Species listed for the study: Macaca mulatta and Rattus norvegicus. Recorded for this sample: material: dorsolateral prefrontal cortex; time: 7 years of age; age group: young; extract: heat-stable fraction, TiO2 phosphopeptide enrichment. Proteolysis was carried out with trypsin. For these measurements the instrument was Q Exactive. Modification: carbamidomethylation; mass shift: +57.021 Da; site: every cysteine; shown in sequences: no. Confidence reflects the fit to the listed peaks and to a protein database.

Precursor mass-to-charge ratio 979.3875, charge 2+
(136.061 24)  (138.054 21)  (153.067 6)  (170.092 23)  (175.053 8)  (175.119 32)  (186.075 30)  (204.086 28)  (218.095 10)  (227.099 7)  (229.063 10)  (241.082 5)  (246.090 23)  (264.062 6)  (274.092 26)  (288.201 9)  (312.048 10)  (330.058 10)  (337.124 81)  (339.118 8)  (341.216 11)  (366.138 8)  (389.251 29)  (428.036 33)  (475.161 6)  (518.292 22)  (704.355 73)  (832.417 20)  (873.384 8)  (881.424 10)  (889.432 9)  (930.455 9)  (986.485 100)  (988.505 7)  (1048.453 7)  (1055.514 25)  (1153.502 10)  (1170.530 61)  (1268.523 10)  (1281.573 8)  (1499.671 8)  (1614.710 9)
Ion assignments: 175.119 y1 | 288.201 y2 | 389.251 y3 | 518.292 y4 | 704.355 y6 | 832.417 y7 | 889.432 y8 | 986.485 y9 | 1153.502 y10 | 1268.523 y11 | 246.090 b2 | 475.161 b5 | 1055.514 y10-H3PO4 | 1170.530 y11-H3PO4 | 1499.671 y15-H3PO4 | 1614.710 y16-H3PO4 | 873.384 y17-H3PO4(2+) | 229.063 b2-NH3 | 218.095 a2
Top hit: NMDGGSQDS[Phospho]PGQGEETLR - 0.99
Calculated monoisotopic mass: 1956.7521 Da
Mass error: +4.3 ppm
Explained intensity: 55%
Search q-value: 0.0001
Measured neutral mass: 1956.760 Da
Order taken from the database: N1-M2, D3-G5, S6-Q7, G13-E14